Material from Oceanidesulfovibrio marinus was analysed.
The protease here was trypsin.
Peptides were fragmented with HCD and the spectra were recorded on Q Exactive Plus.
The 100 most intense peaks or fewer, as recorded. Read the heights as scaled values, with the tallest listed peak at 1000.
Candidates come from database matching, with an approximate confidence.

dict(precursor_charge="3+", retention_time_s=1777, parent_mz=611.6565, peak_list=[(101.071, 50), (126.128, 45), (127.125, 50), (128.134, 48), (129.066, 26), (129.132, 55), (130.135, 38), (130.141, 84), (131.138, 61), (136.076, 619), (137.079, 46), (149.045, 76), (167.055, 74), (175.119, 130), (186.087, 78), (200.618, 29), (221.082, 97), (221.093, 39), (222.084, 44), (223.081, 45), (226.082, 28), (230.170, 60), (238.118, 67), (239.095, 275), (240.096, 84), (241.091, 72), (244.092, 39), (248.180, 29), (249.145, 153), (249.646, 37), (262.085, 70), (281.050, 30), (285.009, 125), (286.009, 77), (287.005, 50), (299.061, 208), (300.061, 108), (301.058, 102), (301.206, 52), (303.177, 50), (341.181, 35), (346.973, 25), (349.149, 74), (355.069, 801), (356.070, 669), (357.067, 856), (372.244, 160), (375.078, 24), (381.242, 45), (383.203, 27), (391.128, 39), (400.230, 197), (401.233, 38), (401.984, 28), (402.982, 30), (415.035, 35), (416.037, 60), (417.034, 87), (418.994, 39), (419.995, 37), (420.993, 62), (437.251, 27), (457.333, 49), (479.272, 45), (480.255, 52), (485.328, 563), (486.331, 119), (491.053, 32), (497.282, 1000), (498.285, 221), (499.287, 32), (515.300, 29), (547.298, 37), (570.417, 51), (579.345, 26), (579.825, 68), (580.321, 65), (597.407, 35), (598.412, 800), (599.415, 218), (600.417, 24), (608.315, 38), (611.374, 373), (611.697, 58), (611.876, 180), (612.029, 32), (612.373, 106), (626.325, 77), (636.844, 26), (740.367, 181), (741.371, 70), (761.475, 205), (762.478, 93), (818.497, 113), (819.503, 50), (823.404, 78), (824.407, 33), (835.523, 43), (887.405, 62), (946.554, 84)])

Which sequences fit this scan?
(+229.16)-AALIYGQM(+15.99)NEPPGAR (0.99)

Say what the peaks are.
497.28: y(5), 598.41: b(4), 136.08: Imm-Y, 485.33: b(3), 498.29: y(5) iso1, 599.42: b(4) iso1, 761.48: b(5), 400.23: y(4), 740.37: y(7), 372.24: b(2), 249.15: y(5)++, 175.12: y(1), 486.33: b(3) iso1, 818.50: b(6), 762.48: b(5) iso1, 946.55: b(7), 130.14: reporter, 186.09: internal-GQ, 823.40: y(8)-CH4SO, 626.33: y(6), 349.15: internal-YGQ, 741.37: y(7) iso1, 262.09: internal-M(+15.99)N, 887.41: y(8), 131.14: reporter, 230.17: cleaved tag, 129.13: reporter, 301.21: b(1), 480.26: y(5)-NH3, 570.42: a(4), 101.07: Imm-Q, 303.18: y(3), 127.13: reporter, 819.50: b(6) iso1, 457.33: a(3), 128.13: reporter, 137.08: Imm-Y iso1, 126.13: reporter, 221.09: internal-YG, 391.13: internal-M(+15.99)NE, 244.09: internal-NE, 130.14: reporter, 401.23: y(4) iso1, 608.32: y(6)-H2O, 249.65: y(5)++ iso1, 824.41: y(8)-CH4SO iso1, 499.29: y(5) iso2, 200.62: y(4)++, 226.08: internal-NE-H2O, 383.20: y(4)-NH3, 129.07: internal-GA, 600.42: b(4) iso2

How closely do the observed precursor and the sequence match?
Taking 611.6557 as the calculated m/z, the error equals +1.3 ppm.

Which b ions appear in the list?
b1, b2, b3, b4, b5, b6 and b7.

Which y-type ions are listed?
y1, y3, y4, y5, y6, y7 and y8.

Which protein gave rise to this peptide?
ATP synthase subunit beta (atpD, A0A6P1ZNR4), residues 209 to 223.